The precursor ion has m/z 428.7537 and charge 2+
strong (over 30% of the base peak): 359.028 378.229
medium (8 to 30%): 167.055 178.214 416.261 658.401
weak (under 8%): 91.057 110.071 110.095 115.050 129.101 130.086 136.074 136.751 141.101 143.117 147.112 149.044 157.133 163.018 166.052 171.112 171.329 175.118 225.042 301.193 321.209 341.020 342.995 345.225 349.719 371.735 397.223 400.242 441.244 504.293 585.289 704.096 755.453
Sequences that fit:
1. TPK[GG]AGIR | 85%
2. TPK[GG]AGLR | 15%
Mass alone cannot separate the I and L versions.
Mods: a diglycine remnant of ubiquitin on K3
Chemical formula: C36H65N13O11
Monoisotopic mass: 855.4926 Da
Intensity explained: 31%
Residues the ladder does not order: G5-I6
Peak identities (top candidate): a2 at 171.11; y1 at 175.12; y3 at 345.23; y6++ at 378.23; y4 at 416.26; b3 at 441.24; y5 at 658.40; y6 at 755.45

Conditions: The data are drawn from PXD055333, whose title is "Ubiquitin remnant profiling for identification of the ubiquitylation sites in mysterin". organism=Homo sapiens. Sample conditions: strain: HEK293T; material: cells; genotype: mysterin RING finger mutant (H4014N) overexpression; extract: K-ε-GG ubiquitin remnant peptide enrichment. Digestion protease: trypsin. Fragmentation: HCD; instrument: Orbitrap Fusion Lumos.